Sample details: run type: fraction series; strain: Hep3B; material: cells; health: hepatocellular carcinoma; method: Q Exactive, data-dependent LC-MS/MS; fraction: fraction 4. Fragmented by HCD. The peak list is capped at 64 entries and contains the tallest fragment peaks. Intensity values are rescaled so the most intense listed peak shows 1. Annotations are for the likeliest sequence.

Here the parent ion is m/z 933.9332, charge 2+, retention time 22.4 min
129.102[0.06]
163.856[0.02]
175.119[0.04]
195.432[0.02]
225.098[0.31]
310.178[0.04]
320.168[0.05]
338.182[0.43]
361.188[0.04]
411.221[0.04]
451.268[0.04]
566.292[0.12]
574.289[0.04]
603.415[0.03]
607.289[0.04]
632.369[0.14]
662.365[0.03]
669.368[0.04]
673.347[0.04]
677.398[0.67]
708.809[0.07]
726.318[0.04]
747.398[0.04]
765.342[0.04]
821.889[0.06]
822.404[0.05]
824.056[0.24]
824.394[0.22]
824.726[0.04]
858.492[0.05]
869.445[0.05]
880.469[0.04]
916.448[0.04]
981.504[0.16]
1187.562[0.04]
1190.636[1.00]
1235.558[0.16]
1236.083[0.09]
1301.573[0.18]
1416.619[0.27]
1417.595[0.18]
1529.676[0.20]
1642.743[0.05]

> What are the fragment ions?
| m/z | ion |
|---|---|
| 175.119 | y1 |
| 225.098 | b2 |
| 320.168 | b3-H2O |
| 338.182 | b3 |
| 451.268 | b4 |
| 566.292 | b5 |
| 632.369 | y6 |
| 708.809 | y12 2+ |
| 726.318 | b6 |
| 747.398 | y7 |
| 765.342 | y13 2+ |
| 821.889 | y14 2+ |
| 981.504 | y9 |
| 1301.573 | y11 |
| 1416.619 | y12 |
| 1529.676 | y13 |
| 1642.743 | y14 |

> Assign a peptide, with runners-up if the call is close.
- SHLLN[Deamidated]C[Carbamidomethyl]C[Carbamidomethyl]PHDVLSGTR, 0.99

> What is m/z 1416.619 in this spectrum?
For m/z 1416.619, the assignment is y12: the last 12 residues (NCCPHDVLSGTR), charge 1+.